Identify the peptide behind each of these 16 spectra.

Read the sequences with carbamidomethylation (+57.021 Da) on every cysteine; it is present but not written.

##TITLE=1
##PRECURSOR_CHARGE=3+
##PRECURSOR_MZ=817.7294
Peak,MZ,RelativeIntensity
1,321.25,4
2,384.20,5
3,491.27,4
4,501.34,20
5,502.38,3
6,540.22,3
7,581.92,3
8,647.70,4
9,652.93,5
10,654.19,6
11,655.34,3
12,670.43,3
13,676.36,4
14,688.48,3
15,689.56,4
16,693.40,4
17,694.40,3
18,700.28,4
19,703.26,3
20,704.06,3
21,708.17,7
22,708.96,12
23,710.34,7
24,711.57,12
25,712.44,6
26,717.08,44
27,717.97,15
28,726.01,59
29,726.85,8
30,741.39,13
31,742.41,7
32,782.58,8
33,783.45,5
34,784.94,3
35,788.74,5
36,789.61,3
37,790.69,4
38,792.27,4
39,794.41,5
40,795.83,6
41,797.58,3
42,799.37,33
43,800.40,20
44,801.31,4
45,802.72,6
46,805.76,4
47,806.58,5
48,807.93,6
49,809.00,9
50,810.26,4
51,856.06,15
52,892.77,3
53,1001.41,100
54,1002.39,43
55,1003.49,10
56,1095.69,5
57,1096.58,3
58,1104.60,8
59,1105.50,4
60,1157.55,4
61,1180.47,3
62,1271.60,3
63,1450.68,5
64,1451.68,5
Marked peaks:
1001.41,y10
726.01,b14²⁺
717.08,b14-H2O²⁺
1002.39,y10 isotope
501.34,y10²⁺
856.06,y17²⁺
741.39,b7
809.00,b16-H2O²⁺
1104.60,b22²⁺
742.41,b7 isotope
1450.68,b14
1451.68,b14 isotope
1157.55,y12
676.36,b13²⁺
1271.60,y13
1180.47,b11
Likeliest peptide: SPGKNEQPDQVNGVPSSDQSGVPK
Estimated confidence: 0.90
Precursor mass error: -0.4 ppm
Precursor neutral mass: 2450.166 Da
Stretches of unproven order: S1-Q7, P8-V11, P15-V22, P23-K24

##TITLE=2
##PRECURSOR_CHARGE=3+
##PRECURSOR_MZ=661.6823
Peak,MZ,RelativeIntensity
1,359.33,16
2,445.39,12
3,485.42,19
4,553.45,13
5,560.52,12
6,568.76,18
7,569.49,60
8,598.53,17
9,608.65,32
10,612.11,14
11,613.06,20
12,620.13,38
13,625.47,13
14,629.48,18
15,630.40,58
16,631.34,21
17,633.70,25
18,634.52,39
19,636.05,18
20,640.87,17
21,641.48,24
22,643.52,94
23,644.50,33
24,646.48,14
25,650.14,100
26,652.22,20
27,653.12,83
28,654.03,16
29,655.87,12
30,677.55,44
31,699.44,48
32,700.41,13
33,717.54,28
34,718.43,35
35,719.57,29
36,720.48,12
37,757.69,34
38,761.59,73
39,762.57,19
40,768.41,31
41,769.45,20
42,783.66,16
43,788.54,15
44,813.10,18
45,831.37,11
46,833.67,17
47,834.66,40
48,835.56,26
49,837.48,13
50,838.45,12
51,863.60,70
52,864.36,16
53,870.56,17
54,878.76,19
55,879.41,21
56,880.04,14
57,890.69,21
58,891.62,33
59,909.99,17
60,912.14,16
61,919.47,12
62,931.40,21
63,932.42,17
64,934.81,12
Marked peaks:
761.59,b14²⁺
630.40,y6
677.55,b12²⁺
631.34,y6 isotope
598.53,b10²⁺
788.54,y8
655.87,parent-H2O³⁺
Likeliest peptide: IIFEVHNIDNASPATVSR
Estimated confidence: 0.90
Precursor mass error: +1.5 ppm
Precursor neutral mass: 1982.025 Da
Stretches of unproven order: I1-N10, A11-S12, P13-A14, T15-R18

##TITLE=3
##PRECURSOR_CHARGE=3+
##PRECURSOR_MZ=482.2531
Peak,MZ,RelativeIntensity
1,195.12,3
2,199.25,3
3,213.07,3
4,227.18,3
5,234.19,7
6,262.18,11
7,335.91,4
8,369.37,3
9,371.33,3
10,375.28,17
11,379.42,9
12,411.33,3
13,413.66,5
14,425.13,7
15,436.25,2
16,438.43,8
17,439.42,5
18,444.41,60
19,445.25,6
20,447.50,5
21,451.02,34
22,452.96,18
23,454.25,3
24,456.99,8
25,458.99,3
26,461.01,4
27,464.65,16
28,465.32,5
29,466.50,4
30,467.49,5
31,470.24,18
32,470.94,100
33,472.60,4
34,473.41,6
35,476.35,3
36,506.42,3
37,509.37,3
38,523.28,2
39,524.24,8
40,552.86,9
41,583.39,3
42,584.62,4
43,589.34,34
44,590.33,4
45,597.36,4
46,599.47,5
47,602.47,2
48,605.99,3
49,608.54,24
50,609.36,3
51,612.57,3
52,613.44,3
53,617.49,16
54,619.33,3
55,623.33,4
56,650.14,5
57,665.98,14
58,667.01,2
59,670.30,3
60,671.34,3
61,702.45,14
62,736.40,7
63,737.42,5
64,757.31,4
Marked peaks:
444.41,y12³⁺
608.54,y11-H2O²⁺
470.24,y4
452.96,y8²⁺
617.49,y11²⁺
665.98,y12²⁺
552.86,y10²⁺
379.42,y7²⁺ or b7-H2O²⁺
524.24,b5-NH3
234.19,y2
583.39,y5
Likeliest peptide: NPESIFSSLVHSK
Estimated confidence: 0.99
Precursor mass error: +1.2 ppm
Precursor neutral mass: 1443.737 Da
Stretches of unproven order: S4-I5, F6-S8, V10-H11, S12-K13

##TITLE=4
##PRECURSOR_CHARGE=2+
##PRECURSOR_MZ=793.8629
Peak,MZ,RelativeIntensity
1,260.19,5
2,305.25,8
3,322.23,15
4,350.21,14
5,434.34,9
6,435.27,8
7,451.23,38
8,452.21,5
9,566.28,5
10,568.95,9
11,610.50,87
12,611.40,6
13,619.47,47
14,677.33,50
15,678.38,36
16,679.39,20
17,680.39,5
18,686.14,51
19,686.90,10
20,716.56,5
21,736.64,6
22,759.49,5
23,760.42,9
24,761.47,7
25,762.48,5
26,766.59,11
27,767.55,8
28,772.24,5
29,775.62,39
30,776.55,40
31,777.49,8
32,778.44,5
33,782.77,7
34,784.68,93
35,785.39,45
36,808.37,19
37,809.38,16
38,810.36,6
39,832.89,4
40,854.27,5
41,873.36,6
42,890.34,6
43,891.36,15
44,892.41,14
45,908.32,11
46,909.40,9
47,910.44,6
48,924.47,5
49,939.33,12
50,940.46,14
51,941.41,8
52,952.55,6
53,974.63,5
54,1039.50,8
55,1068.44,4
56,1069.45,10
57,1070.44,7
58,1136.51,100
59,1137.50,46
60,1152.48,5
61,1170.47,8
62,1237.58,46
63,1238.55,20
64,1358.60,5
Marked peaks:
1136.51,y11
784.68,parent-H2O²⁺
619.47,y12²⁺
1237.58,y12
1137.50,y11 isotope
451.23,b3
1238.55,y12 isotope
679.39,y6
808.37,y7
322.23,a2
350.21,b2
908.32,b8
568.95,y11²⁺
435.27,y4
1039.50,y10
890.34,b8-H2O
952.55,y9
1152.48,b10
452.21,b3 isotope
566.28,y5
680.39,y6 isotope
Likeliest peptide: WYTPSGSEIMSSNK
Estimated confidence: 0.99
Precursor mass error: +1.9 ppm
Precursor neutral mass: 1585.711 Da
Stretches of unproven order: W1-Y2, G6-S7, S11-K14

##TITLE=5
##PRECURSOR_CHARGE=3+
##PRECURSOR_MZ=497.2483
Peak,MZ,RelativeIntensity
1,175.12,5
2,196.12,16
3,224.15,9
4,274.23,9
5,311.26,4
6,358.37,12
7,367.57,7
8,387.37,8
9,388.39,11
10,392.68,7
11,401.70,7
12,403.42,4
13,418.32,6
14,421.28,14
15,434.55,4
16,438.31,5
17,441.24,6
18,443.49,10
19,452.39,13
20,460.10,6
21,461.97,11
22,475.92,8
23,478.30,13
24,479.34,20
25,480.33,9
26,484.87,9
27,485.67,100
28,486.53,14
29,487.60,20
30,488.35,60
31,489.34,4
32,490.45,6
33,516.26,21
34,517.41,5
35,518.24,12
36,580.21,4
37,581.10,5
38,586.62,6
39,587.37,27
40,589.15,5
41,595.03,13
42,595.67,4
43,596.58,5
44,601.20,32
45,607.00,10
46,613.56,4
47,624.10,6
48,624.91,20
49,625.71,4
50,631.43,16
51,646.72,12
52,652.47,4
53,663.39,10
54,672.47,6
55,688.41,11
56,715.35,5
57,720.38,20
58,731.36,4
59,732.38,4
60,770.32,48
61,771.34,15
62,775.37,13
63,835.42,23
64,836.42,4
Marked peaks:
488.35,b4
587.37,b5
631.43,y6
421.28,b8-H2O²⁺
452.39,y9²⁺
775.37,y8
518.24,y5
388.39,y8²⁺
688.41,y7
663.39,b13-H2O²⁺
672.47,b13²⁺
715.35,b6
403.42,y4
489.34,b4 isotope
Likeliest peptide: VCDLVQSGIDQGAK
Estimated confidence: 0.99
Precursor mass error: -0.8 ppm
Precursor neutral mass: 1488.723 Da
Stretches of unproven order: V1-L4, Q11-A13

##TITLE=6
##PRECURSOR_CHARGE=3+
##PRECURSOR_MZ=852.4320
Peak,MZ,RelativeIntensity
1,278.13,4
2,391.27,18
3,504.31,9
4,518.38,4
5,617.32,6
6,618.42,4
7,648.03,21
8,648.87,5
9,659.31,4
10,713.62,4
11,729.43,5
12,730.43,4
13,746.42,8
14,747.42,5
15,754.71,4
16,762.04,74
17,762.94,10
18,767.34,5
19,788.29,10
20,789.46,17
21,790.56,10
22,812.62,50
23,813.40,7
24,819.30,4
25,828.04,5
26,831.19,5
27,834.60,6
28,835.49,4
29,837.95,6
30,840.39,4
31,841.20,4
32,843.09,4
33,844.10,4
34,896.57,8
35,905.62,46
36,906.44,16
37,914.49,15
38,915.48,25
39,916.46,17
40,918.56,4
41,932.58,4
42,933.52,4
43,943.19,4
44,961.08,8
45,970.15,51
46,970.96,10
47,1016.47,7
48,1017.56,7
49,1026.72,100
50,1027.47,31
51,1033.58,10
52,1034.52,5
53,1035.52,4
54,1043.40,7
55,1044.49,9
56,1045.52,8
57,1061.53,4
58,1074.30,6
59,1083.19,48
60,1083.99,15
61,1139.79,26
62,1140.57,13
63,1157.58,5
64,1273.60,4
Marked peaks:
1026.72,y17²⁺
762.04,y13²⁺
970.15,y16²⁺
812.62,y14²⁺
1083.19,y18²⁺
905.62,y15²⁺
1139.79,y19²⁺
915.48,b7-NH3
648.03,y11²⁺
391.27,b3
916.46,b7-NH3 isotope
914.49,b7-H2O
1033.58,b8
504.31,b4
961.08,y16-H2O²⁺
746.42,b6
1016.47,b8-NH3
617.32,b5
729.43,b6-NH3
1034.52,b8 isotope
278.13,b2
713.62,y12²⁺
932.58,b7
Likeliest peptide: NYLIIEWTPMPPIEHNGQQFK
Estimated confidence: 0.90
Precursor mass error: +2.5 ppm
Precursor neutral mass: 2554.274 Da
Stretches of unproven order: N1-Y2, P11-K21

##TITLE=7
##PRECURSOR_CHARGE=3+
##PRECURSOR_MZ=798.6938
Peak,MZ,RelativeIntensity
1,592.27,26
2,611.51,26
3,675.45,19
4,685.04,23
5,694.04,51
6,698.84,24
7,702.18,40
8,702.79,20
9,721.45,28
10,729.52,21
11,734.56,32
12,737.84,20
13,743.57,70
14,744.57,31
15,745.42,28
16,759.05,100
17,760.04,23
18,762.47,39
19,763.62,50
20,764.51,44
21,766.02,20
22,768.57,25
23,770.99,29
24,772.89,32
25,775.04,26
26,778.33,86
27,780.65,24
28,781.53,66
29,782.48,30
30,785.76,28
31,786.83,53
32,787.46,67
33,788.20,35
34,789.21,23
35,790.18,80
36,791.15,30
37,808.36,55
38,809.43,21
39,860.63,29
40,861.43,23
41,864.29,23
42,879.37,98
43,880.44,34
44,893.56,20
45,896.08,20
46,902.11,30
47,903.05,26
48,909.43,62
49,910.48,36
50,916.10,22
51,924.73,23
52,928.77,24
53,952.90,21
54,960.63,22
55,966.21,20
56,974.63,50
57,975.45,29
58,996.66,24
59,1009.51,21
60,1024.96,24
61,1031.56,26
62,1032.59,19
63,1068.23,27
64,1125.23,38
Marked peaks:
743.57,b13²⁺
909.43,y8
694.04,b12²⁺
974.63,b17²⁺
762.47,y7
910.48,y8 isotope
860.63,y15²⁺ or b15²⁺
1031.56,b18²⁺
675.45,y6 or b6
Likeliest peptide: RGDCSVNYDTAFVFSEVNADK
Estimated confidence: 0.99
Precursor mass error: +0.1 ppm
Precursor neutral mass: 2393.060 Da
Stretches of unproven order: R1-F12, S15-V17, A19-K21

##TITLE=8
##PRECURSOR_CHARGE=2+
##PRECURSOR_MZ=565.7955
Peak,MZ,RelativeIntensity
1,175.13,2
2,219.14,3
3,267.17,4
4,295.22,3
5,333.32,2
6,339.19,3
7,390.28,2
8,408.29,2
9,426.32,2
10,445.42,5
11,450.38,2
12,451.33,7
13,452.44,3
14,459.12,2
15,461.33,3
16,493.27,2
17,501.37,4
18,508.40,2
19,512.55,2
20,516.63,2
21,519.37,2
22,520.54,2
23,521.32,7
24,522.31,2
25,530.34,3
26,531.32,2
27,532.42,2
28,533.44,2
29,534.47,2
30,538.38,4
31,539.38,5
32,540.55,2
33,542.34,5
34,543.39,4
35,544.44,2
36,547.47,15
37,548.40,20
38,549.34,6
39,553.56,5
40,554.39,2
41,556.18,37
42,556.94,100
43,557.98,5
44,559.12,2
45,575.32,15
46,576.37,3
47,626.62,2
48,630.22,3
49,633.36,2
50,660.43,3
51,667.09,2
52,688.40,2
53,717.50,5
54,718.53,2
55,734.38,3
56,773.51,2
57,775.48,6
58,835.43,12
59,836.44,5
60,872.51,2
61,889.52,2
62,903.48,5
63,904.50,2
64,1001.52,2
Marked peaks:
556.94,parent-H2O²⁺
556.18,b5
575.32,y5
775.48,y7
539.38,b5-NH3
903.48,y8
538.38,b5-H2O
339.19,b3-NH3
576.37,y5 isotope
461.33,y4
175.13,y1
426.32,b4-NH3
904.50,y8 isotope
540.55,b5-NH3 isotope
Likeliest peptide: QVQSINQASR
Estimated confidence: 0.90
Precursor mass error: -6.7 ppm
Precursor neutral mass: 1129.576 Da
Stretches of unproven order: Q1-V2, S4-I5, Q7-S9

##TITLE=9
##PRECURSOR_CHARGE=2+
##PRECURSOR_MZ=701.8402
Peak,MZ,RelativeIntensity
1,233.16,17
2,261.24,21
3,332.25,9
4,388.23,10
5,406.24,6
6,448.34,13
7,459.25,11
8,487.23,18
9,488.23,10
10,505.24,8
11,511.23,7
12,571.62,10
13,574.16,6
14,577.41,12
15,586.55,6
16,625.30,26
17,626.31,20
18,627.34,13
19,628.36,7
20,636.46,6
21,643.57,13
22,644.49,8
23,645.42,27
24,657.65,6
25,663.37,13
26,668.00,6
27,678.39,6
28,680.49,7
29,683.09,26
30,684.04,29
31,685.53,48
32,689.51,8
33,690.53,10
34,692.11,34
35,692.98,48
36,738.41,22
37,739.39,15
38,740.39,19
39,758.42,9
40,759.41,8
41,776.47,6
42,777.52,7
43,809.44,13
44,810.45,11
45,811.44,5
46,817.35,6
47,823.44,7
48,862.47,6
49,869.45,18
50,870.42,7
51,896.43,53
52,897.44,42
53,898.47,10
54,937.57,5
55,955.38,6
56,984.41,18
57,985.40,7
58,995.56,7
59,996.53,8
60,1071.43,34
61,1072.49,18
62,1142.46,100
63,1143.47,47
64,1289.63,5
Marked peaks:
1142.46,y10
692.98,parent-H2O²⁺
1071.43,y9
645.42,y11²⁺ or b6-H2O
261.24,b2
740.39,y6
984.41,y8
1072.49,y9 isotope
869.45,y7
233.16,a2
448.34,y4
663.37,b6
577.41,y5
571.62,y10²⁺
332.25,b3
985.40,y8 isotope
870.42,y7 isotope
636.46,y11-H2O²⁺
955.38,b8
937.57,b8-H2O
1289.63,y11
Likeliest peptide: IFASDEYESTLK
Estimated confidence: 0.99
Precursor mass error: -0.4 ppm
Precursor neutral mass: 1401.666 Da
Stretches of unproven order: S9-K12

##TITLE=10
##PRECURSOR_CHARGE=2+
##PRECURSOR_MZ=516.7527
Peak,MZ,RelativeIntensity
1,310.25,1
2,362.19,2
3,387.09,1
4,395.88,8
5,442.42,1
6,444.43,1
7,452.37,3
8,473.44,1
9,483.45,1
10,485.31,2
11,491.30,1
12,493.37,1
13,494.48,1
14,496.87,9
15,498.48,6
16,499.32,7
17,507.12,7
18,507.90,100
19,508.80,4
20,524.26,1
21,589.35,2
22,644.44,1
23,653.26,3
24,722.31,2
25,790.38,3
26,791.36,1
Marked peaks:
507.90,parent-H2O²⁺
395.88,y6²⁺
507.12,y4-NH3
790.38,y6
653.26,y5
452.37,y7²⁺
791.36,y6 isotope
Likeliest peptide: EIHEFTEK
Estimated confidence: 0.99
Precursor mass error: -1.5 ppm
Precursor neutral mass: 1031.491 Da
Stretches of unproven order: E4-K8

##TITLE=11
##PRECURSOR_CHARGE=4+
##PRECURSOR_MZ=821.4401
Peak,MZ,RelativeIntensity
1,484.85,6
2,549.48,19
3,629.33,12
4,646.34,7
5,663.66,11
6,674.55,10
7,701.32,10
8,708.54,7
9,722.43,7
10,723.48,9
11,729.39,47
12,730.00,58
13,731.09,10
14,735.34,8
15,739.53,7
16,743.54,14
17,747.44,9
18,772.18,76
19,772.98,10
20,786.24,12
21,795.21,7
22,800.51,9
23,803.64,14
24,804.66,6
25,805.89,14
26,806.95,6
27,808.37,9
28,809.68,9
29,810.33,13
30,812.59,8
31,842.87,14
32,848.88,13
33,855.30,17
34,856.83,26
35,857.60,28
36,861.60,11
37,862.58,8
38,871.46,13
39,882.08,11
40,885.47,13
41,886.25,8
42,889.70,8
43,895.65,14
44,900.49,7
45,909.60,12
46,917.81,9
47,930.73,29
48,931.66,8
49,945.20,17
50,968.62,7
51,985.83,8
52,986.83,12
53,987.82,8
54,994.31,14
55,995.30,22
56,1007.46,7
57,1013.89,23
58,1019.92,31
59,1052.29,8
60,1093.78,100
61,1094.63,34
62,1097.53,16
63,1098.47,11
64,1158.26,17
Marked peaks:
772.18,y15²⁺
1019.92,y30³⁺
930.73,y18²⁺
856.83,y17²⁺
1097.53,b22²⁺
743.54,y14²⁺
882.08,y26³⁺
701.32,y20³⁺ or y6-H2O
739.53,b7
722.43,b7-NH3
Likeliest peptide: LIADNLVVDGATLQM(ox)GIGAIPDAVLSQLGHHK
Estimated confidence: 0.90
Precursor mass error: -3.9 ppm
Precursor neutral mass: 3281.731 Da
Stretches of unproven order: A3-L6, V8-Q14, G16-I17, A19-D22, A23-K32

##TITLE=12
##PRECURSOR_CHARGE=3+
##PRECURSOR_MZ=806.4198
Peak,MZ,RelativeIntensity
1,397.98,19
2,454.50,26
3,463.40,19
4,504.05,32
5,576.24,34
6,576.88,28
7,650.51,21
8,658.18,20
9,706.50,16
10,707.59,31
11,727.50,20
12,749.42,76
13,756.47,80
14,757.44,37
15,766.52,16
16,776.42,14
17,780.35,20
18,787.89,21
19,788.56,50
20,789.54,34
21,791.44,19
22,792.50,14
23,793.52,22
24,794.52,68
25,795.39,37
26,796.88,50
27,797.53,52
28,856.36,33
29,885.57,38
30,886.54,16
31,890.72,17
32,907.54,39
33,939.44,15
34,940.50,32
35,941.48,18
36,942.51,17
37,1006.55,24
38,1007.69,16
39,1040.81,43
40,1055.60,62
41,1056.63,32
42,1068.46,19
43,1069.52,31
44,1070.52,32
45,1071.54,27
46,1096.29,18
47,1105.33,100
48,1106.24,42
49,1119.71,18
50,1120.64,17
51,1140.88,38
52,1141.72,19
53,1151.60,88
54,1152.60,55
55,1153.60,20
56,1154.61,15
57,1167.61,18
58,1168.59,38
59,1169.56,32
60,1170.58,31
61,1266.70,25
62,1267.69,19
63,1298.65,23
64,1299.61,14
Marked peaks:
1105.33,y21²⁺
1151.60,y10
794.52,b9
1152.60,y10 isotope
788.56,y7
1040.81,y20²⁺
907.54,b10
1140.88,y22²⁺
795.39,b9 isotope
940.50,y17²⁺
504.05,b11²⁺
454.50,b10²⁺
1266.70,b13
1006.55,b11
1298.65,y11
463.40,y8²⁺
397.98,b9²⁺
1267.69,b13 isotope
1096.29,y21-H2O²⁺
1119.71,b12
890.72,y16²⁺
1007.69,b11 isotope
706.50,y12²⁺
1299.61,y11 isotope
776.42,b9-H2O
Likeliest peptide: HAEGSGVGVIVLFPEHGISEVQR
Estimated confidence: 0.99
Precursor mass error: -5.1 ppm
Precursor neutral mass: 2416.238 Da
Stretches of unproven order: G4-G6, G8-V9, P14-E15, G17-R23

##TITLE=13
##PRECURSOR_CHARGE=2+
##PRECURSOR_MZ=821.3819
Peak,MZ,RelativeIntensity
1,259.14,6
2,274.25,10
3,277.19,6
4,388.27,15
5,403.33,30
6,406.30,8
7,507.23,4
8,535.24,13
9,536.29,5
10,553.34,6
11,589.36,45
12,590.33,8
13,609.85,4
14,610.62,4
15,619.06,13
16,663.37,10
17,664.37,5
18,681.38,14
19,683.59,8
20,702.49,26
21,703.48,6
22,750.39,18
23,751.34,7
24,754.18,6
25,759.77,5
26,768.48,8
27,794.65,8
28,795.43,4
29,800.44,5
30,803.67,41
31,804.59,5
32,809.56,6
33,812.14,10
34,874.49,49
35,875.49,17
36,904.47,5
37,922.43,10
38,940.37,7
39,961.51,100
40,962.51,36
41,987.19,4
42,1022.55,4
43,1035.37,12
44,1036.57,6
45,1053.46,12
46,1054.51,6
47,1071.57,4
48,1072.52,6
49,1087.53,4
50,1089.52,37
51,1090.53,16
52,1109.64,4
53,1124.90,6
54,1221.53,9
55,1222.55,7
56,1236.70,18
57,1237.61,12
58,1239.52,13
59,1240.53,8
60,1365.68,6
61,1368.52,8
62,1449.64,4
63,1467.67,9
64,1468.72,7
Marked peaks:
961.51,y8
874.49,y7
589.36,y4
1089.52,y9
962.51,y8 isotope
403.33,y3
702.49,y5
1236.70,y10
750.39,b6-H2O
875.49,y7 isotope
1090.53,y9 isotope
388.27,b3-H2O
681.38,b5
1239.52,b10
619.06,y10²⁺
535.24,b4-H2O
1237.61,y10 isotope
1035.37,b9-H2O
1053.46,b9
663.37,b5-H2O
274.25,y2
922.43,b8-H2O
1221.53,b10-H2O
1467.67,b12
768.48,b6
1240.53,b10 isotope
590.33,y4 isotope
406.30,b3
1368.52,b11
683.59,y11²⁺
1468.72,b12 isotope
940.37,b8
703.48,y5 isotope
1054.51,b9 isotope
277.19,b2
1365.68,y11
553.34,b4
259.14,b2-H2O
1072.52,y9-NH3
536.29,b4-H2O isotope
800.44,y6-NH3
1449.64,b12-H2O
609.85,y10-H2O²⁺
1071.57,y9-H2O
Likeliest peptide: EFEFQSGDLWEVR
Estimated confidence: 0.99
Precursor mass error: +1.3 ppm
Precursor neutral mass: 1640.749 Da
Stretches of unproven order: E1-F2, G7-D8

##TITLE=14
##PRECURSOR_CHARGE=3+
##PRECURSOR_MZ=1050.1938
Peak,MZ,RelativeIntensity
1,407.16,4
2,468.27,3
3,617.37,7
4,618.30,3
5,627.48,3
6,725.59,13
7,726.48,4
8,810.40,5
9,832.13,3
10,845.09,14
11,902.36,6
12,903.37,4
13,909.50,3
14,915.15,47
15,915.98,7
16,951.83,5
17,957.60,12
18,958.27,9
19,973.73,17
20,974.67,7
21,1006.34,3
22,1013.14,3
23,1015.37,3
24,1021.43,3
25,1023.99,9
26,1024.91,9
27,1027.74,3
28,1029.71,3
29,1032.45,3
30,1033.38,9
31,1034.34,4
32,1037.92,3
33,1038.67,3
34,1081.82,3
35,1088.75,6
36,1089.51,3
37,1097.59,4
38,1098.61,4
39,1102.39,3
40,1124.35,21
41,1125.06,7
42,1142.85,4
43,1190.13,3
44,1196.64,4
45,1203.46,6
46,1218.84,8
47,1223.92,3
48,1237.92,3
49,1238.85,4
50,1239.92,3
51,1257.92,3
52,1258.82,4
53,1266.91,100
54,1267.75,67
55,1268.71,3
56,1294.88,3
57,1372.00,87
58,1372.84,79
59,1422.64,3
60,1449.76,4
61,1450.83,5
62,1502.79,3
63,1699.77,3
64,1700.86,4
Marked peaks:
1266.91,y25²⁺
1372.00,y27²⁺
915.15,y27³⁺
1124.35,y22²⁺
973.73,y19²⁺
845.09,y25³⁺
725.59,y14²⁺
957.60,y28³⁺
1023.99,y20²⁺
617.37,b5
902.36,b8
1203.46,b11
1088.75,y21²⁺
810.40,y7
1449.76,y14
1196.64,y11
903.37,b8 isotope
1097.59,y10
407.16,b3
1700.86,b16 isotope
909.50,y8
1102.39,b10
618.30,b5 isotope
468.27,y4
1699.77,b16
832.13,y16²⁺
Likeliest peptide: DYQPLPGMAETPSVNVPGVVSTVVQDSPHK
Estimated confidence: 0.90
Precursor mass error: +1.6 ppm
Precursor neutral mass: 3147.560 Da
Stretches of unproven order: D1-Y2, P4-L5, P6-M8, P12-V14, N15-V16, P17-V19, S21-T22, V24-D26, S27-K30

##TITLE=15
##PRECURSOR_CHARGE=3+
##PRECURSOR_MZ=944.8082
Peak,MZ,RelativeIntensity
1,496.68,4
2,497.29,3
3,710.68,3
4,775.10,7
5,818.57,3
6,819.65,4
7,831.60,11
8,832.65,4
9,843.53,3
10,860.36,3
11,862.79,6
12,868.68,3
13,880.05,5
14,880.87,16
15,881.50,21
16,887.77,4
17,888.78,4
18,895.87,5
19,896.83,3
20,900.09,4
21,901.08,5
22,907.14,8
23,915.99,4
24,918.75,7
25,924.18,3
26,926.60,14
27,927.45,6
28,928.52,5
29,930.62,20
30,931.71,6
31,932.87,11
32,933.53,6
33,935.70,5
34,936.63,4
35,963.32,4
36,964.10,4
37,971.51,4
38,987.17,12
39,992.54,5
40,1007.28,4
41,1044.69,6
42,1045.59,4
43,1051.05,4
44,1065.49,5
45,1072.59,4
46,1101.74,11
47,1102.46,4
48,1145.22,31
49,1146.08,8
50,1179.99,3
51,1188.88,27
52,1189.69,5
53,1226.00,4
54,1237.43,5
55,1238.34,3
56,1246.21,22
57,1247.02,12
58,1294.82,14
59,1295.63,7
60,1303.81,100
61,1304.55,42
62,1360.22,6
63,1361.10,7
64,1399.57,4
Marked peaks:
1303.81,y23²⁺
1145.22,y20²⁺
1188.88,y21²⁺
1246.21,y22²⁺
930.62,y16²⁺
880.87,y15²⁺
1294.82,y23-H2O²⁺
987.17,y17²⁺
831.60,y14²⁺
1101.74,y19²⁺
907.14,y24³⁺
775.10,y13²⁺
1360.22,y24²⁺
992.54,y8
1072.59,b10
860.36,b8
Likeliest peptide: ILDDSSNDLVVLQEEGIPSKNNNYR
Estimated confidence: 0.99
Precursor mass error: +3.2 ppm
Precursor neutral mass: 2831.403 Da
Stretches of unproven order: N7-D8, Q13-I17, P18-R25

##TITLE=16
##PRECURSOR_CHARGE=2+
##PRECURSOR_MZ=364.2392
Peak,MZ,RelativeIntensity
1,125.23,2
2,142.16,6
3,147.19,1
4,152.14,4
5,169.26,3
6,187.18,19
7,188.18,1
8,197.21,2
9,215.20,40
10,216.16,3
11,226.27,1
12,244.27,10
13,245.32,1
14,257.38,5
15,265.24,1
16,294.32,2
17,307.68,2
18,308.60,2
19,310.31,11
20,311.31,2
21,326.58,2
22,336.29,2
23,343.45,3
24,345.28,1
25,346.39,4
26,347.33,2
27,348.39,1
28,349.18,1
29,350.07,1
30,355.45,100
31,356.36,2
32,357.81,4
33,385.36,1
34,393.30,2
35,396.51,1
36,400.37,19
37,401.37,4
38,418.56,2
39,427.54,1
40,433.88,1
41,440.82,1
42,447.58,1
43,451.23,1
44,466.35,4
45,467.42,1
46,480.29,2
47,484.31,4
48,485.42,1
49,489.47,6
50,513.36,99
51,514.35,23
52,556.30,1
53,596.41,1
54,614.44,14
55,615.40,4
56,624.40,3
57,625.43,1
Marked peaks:
355.45,parent-H2O²⁺
513.36,y5
215.20,b2
514.35,y5 isotope
400.37,y4
187.18,a2
614.44,y6
310.31,b3-H2O
244.27,y2
257.38,y5²⁺
401.37,y4 isotope
484.31,b5
615.40,y6 isotope
466.35,b5-H2O
467.42,b5-H2O isotope
485.42,b5 isotope
Likeliest peptide: LTIGVPK
Estimated confidence: 0.99
Precursor mass error: -0.2 ppm
Precursor neutral mass: 726.464 Da
Stretches of unproven order: G4-V5, P6-K7

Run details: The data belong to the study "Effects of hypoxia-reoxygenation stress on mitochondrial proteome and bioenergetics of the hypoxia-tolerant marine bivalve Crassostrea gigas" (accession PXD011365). The sample originates from Magallana gigas. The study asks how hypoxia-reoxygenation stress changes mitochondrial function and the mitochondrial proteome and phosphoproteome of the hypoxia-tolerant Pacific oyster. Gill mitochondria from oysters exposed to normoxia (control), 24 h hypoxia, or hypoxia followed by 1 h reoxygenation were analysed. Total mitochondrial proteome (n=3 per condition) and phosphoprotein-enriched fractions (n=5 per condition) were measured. Digestion was done with trypsin. Fragments were measured at unit resolution, so match them within 0.5 m/z.